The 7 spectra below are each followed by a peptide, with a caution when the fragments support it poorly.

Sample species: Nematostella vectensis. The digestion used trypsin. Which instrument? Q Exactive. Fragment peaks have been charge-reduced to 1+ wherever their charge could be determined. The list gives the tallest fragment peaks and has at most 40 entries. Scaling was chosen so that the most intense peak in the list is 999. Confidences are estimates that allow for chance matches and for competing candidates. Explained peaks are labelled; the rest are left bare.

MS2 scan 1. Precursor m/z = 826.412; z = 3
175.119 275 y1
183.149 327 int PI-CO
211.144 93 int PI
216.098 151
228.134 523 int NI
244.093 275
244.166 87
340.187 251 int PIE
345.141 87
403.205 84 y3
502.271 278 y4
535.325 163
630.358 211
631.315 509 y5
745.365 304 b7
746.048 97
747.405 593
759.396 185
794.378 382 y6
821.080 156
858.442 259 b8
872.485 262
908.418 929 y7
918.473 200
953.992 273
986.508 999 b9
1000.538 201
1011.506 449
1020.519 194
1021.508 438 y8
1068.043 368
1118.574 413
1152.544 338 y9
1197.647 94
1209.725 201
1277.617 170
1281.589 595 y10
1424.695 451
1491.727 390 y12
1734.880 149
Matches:
#1 KANITC(+57.02)GLQPIEMLNYEVNNR, 99%

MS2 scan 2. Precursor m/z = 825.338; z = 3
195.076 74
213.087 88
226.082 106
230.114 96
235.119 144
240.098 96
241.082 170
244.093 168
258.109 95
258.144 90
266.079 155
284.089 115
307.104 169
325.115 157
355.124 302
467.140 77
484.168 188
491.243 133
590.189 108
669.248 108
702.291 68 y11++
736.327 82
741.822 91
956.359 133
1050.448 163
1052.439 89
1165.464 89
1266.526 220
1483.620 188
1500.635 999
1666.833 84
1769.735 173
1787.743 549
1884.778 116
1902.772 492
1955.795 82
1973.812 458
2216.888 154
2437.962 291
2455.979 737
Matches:
#1 DNHC(+57.02)HGNHVEM(+15.99)QALSEM(+15.99)YNR, 60%
#2 something else, 40%

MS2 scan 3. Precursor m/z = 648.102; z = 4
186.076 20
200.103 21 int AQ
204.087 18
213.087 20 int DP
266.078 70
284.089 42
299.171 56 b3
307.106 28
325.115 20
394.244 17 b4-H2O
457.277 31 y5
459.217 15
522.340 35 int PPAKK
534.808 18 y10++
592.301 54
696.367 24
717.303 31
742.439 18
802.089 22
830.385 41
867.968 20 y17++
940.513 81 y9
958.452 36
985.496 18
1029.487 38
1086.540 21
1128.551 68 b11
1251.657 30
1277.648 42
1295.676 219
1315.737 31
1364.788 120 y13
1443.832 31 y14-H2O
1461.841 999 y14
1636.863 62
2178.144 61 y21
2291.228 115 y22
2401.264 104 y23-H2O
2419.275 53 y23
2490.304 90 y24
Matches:
#1 VAQLEEGKSADPPAKKPEEKPAAAK, 90%

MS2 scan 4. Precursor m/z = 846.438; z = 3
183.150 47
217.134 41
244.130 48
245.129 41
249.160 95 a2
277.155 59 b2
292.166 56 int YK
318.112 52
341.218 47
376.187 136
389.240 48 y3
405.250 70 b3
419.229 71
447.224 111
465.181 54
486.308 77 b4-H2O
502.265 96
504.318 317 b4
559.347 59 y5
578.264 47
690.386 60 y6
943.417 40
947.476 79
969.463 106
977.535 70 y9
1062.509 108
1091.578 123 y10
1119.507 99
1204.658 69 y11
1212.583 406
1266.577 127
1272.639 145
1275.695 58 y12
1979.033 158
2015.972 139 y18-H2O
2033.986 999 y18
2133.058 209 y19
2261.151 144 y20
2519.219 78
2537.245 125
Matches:
#1 IYKVPC(+57.02)DEKEALNSSLMGLLEK, 90%

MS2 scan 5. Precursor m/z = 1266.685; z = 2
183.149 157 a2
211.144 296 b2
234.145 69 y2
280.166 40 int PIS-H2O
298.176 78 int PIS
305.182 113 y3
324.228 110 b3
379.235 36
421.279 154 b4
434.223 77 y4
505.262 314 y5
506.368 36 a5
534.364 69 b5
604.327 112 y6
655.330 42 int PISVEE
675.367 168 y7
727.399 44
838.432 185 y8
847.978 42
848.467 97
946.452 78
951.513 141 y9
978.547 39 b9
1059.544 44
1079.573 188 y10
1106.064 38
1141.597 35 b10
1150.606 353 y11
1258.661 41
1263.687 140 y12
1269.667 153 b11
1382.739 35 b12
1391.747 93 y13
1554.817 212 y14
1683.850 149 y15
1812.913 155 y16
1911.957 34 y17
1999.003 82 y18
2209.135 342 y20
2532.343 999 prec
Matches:
#1 IPLPISVEEYQIAQLYAVAEASK, 99%

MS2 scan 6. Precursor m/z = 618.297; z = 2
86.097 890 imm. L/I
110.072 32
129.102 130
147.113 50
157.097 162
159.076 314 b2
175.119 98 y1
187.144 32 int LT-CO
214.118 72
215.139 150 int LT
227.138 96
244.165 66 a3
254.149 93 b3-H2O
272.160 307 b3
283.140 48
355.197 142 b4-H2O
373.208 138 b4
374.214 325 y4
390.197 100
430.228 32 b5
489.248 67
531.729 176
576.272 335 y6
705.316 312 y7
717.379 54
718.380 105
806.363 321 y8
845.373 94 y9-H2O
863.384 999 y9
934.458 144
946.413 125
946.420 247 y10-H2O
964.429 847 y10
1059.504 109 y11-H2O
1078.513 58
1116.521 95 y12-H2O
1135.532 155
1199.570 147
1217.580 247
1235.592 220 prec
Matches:
#1 TGLTGTESDGAAR, 99%

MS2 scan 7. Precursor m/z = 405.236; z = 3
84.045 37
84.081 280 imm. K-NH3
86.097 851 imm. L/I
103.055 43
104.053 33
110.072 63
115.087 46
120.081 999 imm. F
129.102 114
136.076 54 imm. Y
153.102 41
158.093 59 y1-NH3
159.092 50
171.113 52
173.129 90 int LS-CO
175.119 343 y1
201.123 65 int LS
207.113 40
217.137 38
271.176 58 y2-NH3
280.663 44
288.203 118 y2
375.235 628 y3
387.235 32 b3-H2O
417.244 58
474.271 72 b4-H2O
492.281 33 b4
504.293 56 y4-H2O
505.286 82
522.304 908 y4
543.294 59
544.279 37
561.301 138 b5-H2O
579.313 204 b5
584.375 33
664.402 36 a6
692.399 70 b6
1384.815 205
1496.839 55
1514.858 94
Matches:
#1 KYLSSLFSLR, 99%